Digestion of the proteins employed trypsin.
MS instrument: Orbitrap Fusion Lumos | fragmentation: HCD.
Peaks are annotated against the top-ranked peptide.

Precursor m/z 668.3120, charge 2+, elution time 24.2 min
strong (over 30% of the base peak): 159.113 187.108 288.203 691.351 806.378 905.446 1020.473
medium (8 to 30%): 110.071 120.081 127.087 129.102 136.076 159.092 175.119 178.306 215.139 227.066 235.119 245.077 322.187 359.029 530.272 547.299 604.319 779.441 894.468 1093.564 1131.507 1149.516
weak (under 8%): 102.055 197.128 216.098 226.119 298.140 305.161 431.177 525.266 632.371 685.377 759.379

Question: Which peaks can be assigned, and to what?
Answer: 159.113 = a(2); 691.351 = y(7); 806.378 = y(8); 187.108 = b(2); 1020.473 = y(10); 905.446 = y(9); 175.119 = y(1); 1149.516 = y(11); 604.319 = y(6); 120.081 = imm. F; 547.299 = y(5); 245.077 = int ED; 1131.507 = y(11)-18; 322.187 = y(2); 530.272 = y(5)-17; 227.066 = int ED-18; 431.177 = b(4); 226.119 = int PGA; 102.055 = imm. E; 298.140 = b(3)-18; 305.161 = y(2)-17

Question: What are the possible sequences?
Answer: SVEDVDSGPGAFR
Confidence in the match: secure